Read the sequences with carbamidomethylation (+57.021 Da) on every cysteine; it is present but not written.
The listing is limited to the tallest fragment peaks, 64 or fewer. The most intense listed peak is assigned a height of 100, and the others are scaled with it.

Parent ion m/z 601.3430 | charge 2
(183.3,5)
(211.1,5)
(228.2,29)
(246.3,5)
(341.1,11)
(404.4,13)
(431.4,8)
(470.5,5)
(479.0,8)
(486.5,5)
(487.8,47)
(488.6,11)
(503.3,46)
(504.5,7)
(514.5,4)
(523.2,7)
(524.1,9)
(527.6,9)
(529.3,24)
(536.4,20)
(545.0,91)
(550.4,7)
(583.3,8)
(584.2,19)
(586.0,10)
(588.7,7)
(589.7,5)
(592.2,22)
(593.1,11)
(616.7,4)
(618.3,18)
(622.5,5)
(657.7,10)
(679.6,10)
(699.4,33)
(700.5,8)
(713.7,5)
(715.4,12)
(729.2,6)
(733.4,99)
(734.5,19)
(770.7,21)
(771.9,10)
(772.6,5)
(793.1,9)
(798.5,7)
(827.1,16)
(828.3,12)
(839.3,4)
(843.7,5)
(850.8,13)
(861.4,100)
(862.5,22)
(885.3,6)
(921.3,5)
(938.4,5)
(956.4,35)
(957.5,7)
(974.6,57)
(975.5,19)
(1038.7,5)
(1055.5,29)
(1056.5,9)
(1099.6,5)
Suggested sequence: INIKDDVSAVK (confidence 0.99)
Modified residues: none; Intensity explained: 71%; Taxon: Oryza sativa; Order not shown by the fragments: none
Peak identities:
m/z 211.1: b2-NH3
m/z 228.2: b2
m/z 246.3: y2
m/z 341.1: b3
m/z 404.4: y4
m/z 431.4: y8++
m/z 487.8: y9++
m/z 503.3: y5
m/z 504.5: y5 isotope
m/z 545.0: y10++
m/z 584.2: b5
m/z 592.2: precursor-H2O++
m/z 618.3: y6
m/z 699.4: b6
m/z 700.5: b6 isotope
m/z 715.4: y7-H2O
m/z 733.4: y7
m/z 734.5: y7 isotope
m/z 798.5: b7
m/z 861.4: y8
m/z 862.5: y8 isotope
m/z 885.3: b8
m/z 938.4: b9-H2O
m/z 956.4: b9
m/z 974.6: y9
m/z 975.5: y9 isotope
m/z 1055.5: b10
m/z 1056.5: b10 isotope

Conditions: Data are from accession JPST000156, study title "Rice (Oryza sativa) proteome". The sample is from Oryza sativa. Recorded for this sample: material: undifferentiated cultured cells; extract: tryptic digest. Enzyme used for proteolysis: trypsin. These spectra were measured on LTQ Orbitrap. Fragment m/z values are accurate only to about 0.5.